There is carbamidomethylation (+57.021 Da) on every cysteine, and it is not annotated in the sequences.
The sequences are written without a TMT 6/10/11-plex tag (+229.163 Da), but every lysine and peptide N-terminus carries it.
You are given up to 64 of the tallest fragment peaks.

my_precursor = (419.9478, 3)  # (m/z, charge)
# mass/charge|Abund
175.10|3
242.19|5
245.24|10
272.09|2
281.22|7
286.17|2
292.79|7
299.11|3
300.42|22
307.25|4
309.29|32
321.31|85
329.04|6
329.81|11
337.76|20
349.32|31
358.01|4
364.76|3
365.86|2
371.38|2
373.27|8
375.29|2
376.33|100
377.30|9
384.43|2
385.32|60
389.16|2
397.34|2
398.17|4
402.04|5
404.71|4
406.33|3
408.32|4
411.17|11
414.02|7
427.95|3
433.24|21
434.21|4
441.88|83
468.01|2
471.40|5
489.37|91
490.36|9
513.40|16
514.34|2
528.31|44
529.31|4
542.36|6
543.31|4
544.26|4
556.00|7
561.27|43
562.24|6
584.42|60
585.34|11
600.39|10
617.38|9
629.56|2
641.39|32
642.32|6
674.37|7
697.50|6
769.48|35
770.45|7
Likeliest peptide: LGIQQLK (uncertain, 45%); LVAALQGK (outside chance, 20%); VAAGLQIK (outside chance, 10%)
The evidence is split between these peptides.
Neutral mass: 1256.822 Da
What each peak is for the leading candidate: 245.24 is y2(2+) | 309.29 is y3(2+) | 321.31 is b4(2+) | 373.27 is y4(2+) | 376.33 is y1 | 377.30 is y1 isotope | 385.32 is b5(2+) | 433.24 is b6-H2O(2+) or b6-NH3(2+) | 441.88 is b6(2+) | 471.40 is y2-H2O | 489.37 is y2 | 490.36 is y2 isotope | 513.40 is b3 | 514.34 is b3 isotope | 600.39 is y3-NH3 | 617.38 is y3 | 641.39 is b4 | 642.32 is b4 isotope | 769.48 is b5 | 770.45 is b5 isotope

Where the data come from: Species: Homo sapiens. Conditions of this sample: run type: fraction series; strain: Jurkat; material: cells; health: T-cell acute lymphoblastic leukemia cell line; time: 4 hours; tmt channels: vehicle (DMSO) x3, ALV1 1 µM, ALV2 1 µM; fraction: 3. Proteins were proteolysed with trypsin. Fragmentation was carried out by CID, with Orbitrap Fusion Lumos as the instrument. Expect fragment mass errors of up to 0.5 m/z.